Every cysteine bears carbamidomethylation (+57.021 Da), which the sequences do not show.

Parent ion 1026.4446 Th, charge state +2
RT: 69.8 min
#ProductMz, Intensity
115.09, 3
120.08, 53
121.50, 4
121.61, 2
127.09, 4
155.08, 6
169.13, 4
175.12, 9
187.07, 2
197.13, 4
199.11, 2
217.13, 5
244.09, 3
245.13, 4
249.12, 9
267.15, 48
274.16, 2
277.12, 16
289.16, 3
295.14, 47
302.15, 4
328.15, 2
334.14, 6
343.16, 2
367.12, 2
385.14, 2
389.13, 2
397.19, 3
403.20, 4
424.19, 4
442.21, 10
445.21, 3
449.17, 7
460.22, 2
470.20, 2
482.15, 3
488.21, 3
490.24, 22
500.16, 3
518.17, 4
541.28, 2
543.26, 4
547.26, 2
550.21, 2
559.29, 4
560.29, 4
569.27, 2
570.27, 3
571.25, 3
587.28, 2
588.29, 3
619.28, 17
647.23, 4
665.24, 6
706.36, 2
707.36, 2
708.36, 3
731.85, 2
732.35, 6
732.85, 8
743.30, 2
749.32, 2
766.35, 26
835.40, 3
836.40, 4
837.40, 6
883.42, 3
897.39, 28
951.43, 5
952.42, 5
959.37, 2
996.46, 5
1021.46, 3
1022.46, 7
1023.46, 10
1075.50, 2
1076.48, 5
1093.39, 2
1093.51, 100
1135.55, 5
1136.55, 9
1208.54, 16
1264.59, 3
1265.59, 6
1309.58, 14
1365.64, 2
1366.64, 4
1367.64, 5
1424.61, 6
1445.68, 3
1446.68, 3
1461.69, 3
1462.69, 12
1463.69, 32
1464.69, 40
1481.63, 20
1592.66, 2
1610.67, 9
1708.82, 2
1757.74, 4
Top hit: FFFEGDTDPVMFESNNR
Assignment confidence: 99%
Mods: none
Calculated monoisotopic mass: 2050.8731 Da
Mass error: +0.8 ppm
Explained intensity: 64%
Cleavages seen: 15 of 16
Stretches of unproven order: none
Assigned peaks:
mz,ion
120.08,imm(F)
169.13,int. PV-CO
175.12,y1
187.07,int. EG
197.13,int. PV
249.12,int. FE-CO
267.15,a2
277.12,int. FE
289.16,y2
295.14,b2
334.14,int. FEG
389.13,int. GDTD
403.20,y3
424.19,int. FFE
442.21,b3
449.17,int. FEGD
490.24,y4
543.26,a4
547.26,y9++
571.25,b4
619.28,y5
743.30,b6
749.32,y6-NH3
766.35,y6
897.39,y7
959.37,b8
996.46,y8
1075.50,y9-H2O
1076.48,y9-NH3
1093.51,y9
1208.54,y10
1309.58,y11
1424.61,y12
1481.63,y13
1592.66,y14-H2O
1610.67,y14
1757.74,y15

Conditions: Peptides were generated by digestion with trypsin. Acquired on Orbitrap Exploris 480 with HCD.